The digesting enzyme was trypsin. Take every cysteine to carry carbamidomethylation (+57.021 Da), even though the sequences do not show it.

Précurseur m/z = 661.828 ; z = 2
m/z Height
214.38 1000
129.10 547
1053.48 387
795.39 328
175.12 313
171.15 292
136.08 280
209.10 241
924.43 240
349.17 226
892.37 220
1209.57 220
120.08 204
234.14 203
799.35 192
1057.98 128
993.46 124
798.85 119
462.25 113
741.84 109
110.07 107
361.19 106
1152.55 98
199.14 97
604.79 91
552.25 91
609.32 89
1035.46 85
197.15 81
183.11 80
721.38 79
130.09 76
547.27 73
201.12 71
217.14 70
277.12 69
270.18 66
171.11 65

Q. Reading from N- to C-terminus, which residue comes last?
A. K (lysine).

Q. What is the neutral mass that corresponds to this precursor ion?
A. M = (m/z − 1.00728) × 2 = 1321.641 Da.

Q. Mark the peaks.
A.
234.14 y2
349.17 y3
462.25 y4
609.32 y5
795.39 y7
924.43 y8
1053.48 y9
1152.55 y10
1209.57 y11
171.11 b2
270.18 b3
129.10 y1-H2O
130.09 y1-NH3
1035.46 y9-H2O
120.08 Imm-F

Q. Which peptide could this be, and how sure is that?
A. LGVEEGEFIDSK (99%)

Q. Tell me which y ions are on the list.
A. y2, y3, y4, y5, y7, y8, y9, y10 and y11.

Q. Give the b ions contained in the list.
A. b2 and b3.

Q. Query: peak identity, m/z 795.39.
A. m/z 795.39, ion y7, the last 7 residues (GEFIDSK), charge 1+.

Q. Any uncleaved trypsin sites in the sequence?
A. Zero missed sites.